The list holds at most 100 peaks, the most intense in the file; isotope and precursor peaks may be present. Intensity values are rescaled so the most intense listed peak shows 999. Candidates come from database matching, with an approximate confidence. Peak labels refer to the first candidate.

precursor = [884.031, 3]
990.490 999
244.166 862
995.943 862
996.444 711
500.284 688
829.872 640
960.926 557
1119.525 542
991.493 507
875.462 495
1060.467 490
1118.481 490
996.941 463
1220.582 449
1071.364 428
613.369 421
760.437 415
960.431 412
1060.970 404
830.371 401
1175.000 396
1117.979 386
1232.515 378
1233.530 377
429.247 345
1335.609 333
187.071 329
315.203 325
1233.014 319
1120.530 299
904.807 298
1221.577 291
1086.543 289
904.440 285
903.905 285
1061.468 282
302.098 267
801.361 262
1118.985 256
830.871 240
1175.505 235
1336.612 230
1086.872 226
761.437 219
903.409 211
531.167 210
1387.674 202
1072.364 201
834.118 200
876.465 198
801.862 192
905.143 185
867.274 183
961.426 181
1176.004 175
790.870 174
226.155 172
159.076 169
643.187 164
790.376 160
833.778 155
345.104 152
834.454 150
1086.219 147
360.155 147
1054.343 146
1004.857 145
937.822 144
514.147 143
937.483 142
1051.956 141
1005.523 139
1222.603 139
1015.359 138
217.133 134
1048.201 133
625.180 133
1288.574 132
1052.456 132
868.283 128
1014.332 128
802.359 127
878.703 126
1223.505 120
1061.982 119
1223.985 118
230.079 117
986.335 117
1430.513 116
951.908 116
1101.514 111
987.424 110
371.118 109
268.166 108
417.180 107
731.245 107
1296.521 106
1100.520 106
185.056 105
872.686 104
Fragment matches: nothing assigned
Top candidate: none found
Precursor neutral mass: 2649.071 Da

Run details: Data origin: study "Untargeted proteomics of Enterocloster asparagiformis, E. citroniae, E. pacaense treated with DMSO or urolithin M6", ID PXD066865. Experimental condition: material: cell lysate; treatment: vehicle (DMSO); time: 4 h. Digestion of the proteins employed trypsin. The spectra were recorded on Orbitrap Fusion.